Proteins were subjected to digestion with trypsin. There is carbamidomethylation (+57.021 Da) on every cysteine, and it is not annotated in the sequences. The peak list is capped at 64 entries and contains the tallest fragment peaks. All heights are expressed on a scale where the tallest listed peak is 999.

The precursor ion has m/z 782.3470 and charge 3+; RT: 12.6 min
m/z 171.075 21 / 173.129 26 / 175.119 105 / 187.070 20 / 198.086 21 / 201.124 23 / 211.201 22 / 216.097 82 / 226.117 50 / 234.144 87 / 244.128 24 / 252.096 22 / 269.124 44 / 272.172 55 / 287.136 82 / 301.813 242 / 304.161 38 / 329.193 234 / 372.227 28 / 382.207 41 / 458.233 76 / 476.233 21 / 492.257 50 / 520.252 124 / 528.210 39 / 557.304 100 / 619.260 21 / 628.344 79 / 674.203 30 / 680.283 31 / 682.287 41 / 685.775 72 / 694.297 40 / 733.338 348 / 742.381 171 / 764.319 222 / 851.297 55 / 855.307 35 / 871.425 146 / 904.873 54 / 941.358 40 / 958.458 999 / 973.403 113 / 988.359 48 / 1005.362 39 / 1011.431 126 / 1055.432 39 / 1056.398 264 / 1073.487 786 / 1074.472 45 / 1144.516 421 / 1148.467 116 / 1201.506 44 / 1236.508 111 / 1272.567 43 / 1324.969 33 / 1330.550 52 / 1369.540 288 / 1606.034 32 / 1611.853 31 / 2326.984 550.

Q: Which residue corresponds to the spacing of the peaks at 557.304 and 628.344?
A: Observed difference: 71.040. Matching residue: alanine (A). Residue mass: 71.037.

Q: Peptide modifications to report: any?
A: Yes, record deamidation on N12.

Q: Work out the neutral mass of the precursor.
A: 2344.019 Da; that is (m/z − 1.00728) times 3.

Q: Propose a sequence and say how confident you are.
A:
1) QSALHCTCDKAN[+0.9840]SENAVEGPR: near certain, 99%

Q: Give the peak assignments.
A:
ion	m/z
y1	175.119
y2	272.172
y3	329.193
y4	458.233
y5	557.304
y6	628.344
y7	742.381
y8	871.425
y9	958.458
y10	1073.487
y11	1144.516
y16²⁺	904.873
y17²⁺	973.403
b2	216.097
b3	287.136
b10	1201.506
b11	1272.567
b12²⁺	694.297
b2-H2O	198.086
b3-H2O	269.124
b4-H2O	382.207
b5-NH3	520.252
b6-NH3	680.283
b8-NH3	941.358
b9-NH3	1056.398
b9-H2O²⁺	528.210
b12-H2O	1369.540
b12-NH3²⁺	685.775
internal AN[+0.9840]	187.070
internal DK	244.128

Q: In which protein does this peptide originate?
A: DUF7871 domain-containing protein (SMACR_00721, A0A8S9A3T3), residues 31 to 51.

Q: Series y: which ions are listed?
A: y1, y2, y3, y4, y5, y6, y7, y8, y9, y10, y11, y16 and y17.

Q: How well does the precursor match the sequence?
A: The calculated value is m/z 782.3463, and the resulting error is +0.8 ppm.